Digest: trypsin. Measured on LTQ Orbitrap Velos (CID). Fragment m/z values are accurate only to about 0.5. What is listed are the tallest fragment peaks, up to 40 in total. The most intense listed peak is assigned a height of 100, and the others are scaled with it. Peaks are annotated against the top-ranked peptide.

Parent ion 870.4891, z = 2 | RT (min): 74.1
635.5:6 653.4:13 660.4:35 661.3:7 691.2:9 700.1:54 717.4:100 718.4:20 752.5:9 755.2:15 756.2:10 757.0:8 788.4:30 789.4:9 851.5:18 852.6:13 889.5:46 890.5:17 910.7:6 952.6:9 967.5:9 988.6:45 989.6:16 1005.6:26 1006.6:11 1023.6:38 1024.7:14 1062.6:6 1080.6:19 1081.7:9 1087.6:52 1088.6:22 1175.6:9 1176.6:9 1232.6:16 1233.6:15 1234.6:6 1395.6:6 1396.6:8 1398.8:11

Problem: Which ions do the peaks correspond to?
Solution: 717.4 y7; 700.1 y14^2; 1087.6 y11; 889.5 y9; 988.6 y10; 1023.6 b10; 660.4 y6; 788.4 y8; 1005.6 b10-H2O; 1088.6 y11 isotope; 718.4 y7 isotope; 1080.6 b11; 851.5 b8; 890.5 y9 isotope; 989.6 y10 isotope; 1024.7 b10 isotope; 653.4 b6; 1398.8 y14; 1006.6 b10-H2O isotope; 1081.7 b11 isotope; 789.4 y8 isotope; 752.5 b7; 952.6 b9; 661.3 y6 isotope; 1062.6 b11-H2O; 635.5 b6-H2O

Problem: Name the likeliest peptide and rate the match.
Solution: LDIPTIVVTAGPMLSGR (very strong)

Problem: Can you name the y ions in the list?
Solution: y6, y7, y8, y9, y10, y11 and y14.

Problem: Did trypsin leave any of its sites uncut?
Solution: No missed sites.

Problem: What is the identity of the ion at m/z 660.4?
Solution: It is y6 at m/z 660.4: the last 6 residues (PMLSGR), charge 1+.

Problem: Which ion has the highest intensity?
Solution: The peak at m/z 717.4 is assigned to y7, which represents the last 7 residues (GPMLSGR), charge 1+.